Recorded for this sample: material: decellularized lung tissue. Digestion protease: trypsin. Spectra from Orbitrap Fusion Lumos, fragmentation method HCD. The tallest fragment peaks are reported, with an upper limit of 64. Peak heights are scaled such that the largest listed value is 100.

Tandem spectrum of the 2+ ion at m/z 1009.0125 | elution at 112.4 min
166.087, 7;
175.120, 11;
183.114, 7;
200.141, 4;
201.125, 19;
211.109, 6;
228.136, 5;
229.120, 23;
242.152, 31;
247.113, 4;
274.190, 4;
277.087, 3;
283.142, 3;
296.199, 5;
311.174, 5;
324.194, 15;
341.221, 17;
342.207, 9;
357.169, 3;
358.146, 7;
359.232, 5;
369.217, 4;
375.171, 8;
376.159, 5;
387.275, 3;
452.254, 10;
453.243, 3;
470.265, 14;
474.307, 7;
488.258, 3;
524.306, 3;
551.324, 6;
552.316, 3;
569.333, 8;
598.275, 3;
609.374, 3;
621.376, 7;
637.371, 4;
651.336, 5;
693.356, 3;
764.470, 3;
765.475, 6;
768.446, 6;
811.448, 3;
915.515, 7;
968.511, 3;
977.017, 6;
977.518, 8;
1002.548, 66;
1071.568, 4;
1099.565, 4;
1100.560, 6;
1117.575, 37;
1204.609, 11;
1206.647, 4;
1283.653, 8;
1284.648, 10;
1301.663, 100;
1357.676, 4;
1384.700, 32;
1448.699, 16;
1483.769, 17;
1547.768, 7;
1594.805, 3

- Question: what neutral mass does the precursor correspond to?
  Neutral mass = 2 × (m/z − 1.00728) = 2016.010 Da.

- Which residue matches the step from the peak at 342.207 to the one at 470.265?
  Observed difference: 128.058. Matching residue: glutamine (Q). Residue mass: 128.059.

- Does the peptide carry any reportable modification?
  Yes, the peptide has oxidation on M6.

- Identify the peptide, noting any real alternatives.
  EVLQVM(+15.99)PSDSFFFSIVR, almost certain

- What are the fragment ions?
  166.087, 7 none;
175.120, 11 y1;
183.114, 7 none;
200.141, 4 int(QV-28);
201.125, 19 a2;
211.109, 6 b2-18;
228.136, 5 int(QV);
229.120, 23 b2;
242.152, 31 int(LQ);
247.113, 4 int(VM(+15.99));
274.190, 4 y2;
277.087, 3 none;
283.142, 3 none;
296.199, 5 none;
311.174, 5 none;
324.194, 15 b3-18;
341.221, 17 int(VLQ);
342.207, 9 b3;
357.169, 3 none;
358.146, 7 none;
359.232, 5 none;
369.217, 4 none;
375.171, 8 int(QVM(+15.99));
376.159, 5 none;
387.275, 3 y3;
452.254, 10 b4-18;
453.243, 3 none;
470.265, 14 b4;
474.307, 7 y4;
488.258, 3 int(LQVM(+15.99));
524.306, 3 none;
551.324, 6 b5-18;
552.316, 3 none;
569.333, 8 b5;
598.275, 3 none;
609.374, 3 none;
621.376, 7 y5;
637.371, 4 none;
651.336, 5 y11^2+;
693.356, 3 none;
764.470, 3 none;
765.475, 6 none;
768.446, 6 y6;
811.448, 3 none;
915.515, 7 y7;
968.511, 3 none;
977.017, 6 prec-64^2+;
977.518, 8 prec-64^2+ isotope;
1002.548, 66 y8;
1071.568, 4 none;
1099.565, 4 y9-18;
1100.560, 6 y9-18 isotope;
1117.575, 37 y9;
1204.609, 11 y10;
1206.647, 4 none;
1283.653, 8 y11-18;
1284.648, 10 y11-18 isotope;
1301.663, 100 y11;
1357.676, 4 none;
1384.700, 32 y12-64;
1448.699, 16 y12;
1483.769, 17 y13-64;
1547.768, 7 y13;
1594.805, 3 none

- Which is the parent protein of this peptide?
  Galactose-3-O-sulfotransferase 4 (GAL3ST4, Q96RP7), residues 143 to 159.

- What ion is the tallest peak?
  The ion observed at m/z 1301.663 is y11. It represents the last 11 residues (PSDSFFFSIVR), charge 1+.

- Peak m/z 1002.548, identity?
  The annotation at m/z 1002.548 is y8, which stands for the last 8 residues (SFFFSIVR), charge 1+.

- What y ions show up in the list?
  y1, y2, y3, y4, y5, y6, y7, y8, y9, y10, y11, y12 and y13.